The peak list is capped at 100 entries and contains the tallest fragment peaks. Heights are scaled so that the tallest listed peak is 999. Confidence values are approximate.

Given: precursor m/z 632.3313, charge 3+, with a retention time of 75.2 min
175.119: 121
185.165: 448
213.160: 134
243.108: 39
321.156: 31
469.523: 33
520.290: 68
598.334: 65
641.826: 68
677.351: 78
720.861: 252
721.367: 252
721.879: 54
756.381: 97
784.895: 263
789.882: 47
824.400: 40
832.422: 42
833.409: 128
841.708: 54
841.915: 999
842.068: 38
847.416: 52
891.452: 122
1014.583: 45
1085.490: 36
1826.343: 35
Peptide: LVNGASANEGRVEIFYR (99%)
Monoisotopic mass: 1893.9697 Da; Intensity explained: 87%; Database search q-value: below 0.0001; Precursor neutral mass: 1893.972 Da; Residues whose order the peaks leave open: N8-E9, G10-E13, I14-Y16
Fragment matches: 175.119 (y1) | 185.165 (a2) | 213.160 (b2) | 243.108 (int. NGA) | 321.156 (y2-NH3) | 520.290 (y8^2+) | 598.334 (y4) | 641.826 (y10^2+) | 677.351 (y11^2+) | 720.861 (y12^2+) | 721.367 (y12^2+ iso1) | 756.381 (y13^2+) | 784.895 (y14^2+) | 833.409 (y15-NH3^2+) | 841.915 (y15^2+) | 891.452 (y16^2+)

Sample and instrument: Sample species: Mus musculus. Cleavage enzyme: trypsin. Instrument: Orbitrap Exploris 480 (fragmentation by HCD).